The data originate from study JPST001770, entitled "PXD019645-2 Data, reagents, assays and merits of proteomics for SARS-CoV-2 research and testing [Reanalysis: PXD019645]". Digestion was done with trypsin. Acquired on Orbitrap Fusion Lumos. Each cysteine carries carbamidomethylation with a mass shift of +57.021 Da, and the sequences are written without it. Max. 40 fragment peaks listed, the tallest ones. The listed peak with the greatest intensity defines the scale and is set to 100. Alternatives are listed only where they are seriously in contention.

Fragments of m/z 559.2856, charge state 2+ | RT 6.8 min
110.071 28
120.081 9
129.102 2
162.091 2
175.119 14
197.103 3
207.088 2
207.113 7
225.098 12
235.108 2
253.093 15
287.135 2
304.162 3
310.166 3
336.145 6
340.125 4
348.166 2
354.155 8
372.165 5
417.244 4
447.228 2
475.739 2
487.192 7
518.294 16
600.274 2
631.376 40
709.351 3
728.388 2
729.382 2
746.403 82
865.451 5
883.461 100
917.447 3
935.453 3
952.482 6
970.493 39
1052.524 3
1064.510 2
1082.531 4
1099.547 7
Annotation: 110.071 is imm(H) | 120.081 is imm(F) | 175.119 is y1 | 197.103 is SH-CO internal | 207.088 is SH-H2O internal | 207.113 is a2 | 225.098 is SH internal | 235.108 is b2 | 253.093 is HD internal | 287.135 is y2-NH3 | 304.162 is y2 | 340.125 is SHD internal | 354.155 is b3-H2O | 372.165 is b3 | 417.244 is y3 | 487.192 is b4 | 518.294 is y4 | 600.274 is b5 | 631.376 is y5 | 728.388 is y6-H2O | 729.382 is y6-NH3 | 746.403 is y6 | 865.451 is y7-H2O | 883.461 is y7 | 952.482 is y8-H2O | 970.493 is y8
Call: FSHDLTLER
Assignment confidence: very strong, 99%
PTMs: none
Formula: C49H76N14O16
Theoretical neutral mass: 1116.5564 Da
Precursor error: +0.2 ppm
Matched intensity: 91%
Bonds covered: 8 of 8
Neutral mass: 1116.557 Da